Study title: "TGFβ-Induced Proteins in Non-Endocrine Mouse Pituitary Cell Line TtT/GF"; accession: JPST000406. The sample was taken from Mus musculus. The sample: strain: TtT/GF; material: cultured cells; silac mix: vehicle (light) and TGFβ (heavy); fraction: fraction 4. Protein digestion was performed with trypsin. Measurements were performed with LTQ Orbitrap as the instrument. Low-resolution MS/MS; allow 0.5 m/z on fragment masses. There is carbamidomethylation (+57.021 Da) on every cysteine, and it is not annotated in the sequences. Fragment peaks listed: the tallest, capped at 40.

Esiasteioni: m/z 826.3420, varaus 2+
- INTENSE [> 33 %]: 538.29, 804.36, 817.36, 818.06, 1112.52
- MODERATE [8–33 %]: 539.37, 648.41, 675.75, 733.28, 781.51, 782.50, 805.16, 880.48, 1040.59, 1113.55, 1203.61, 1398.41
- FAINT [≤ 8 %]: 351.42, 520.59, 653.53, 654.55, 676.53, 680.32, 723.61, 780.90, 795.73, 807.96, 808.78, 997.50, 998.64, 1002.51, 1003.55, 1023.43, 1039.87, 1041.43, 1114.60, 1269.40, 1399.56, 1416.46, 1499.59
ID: GEDFYCVTCHETK(+6.02) (firm)
Mods: a heavy SILAC label on K13
Mass error: -3.3 ppm
Bonds covered: 10 of 12
Source protein: Four and a half LIM domains protein 1 (Fhl1, P97447)
Protein positions: 145-157
Stretches of unproven order: G1-E2, C9-H10
Fragment ions: 675.75 y10++, 680.32 y5+, 733.28 y11++, 781.51 y6+, 817.36 precursor-H2O++, 880.48 y7+, 1023.43 y8-NH3+, 1040.59 y8+, 1041.43 y8+ isotope, 1203.61 y9+, 1269.40 b10+, 1398.41 b11+, 1399.56 b11+ isotope, 1499.59 b12+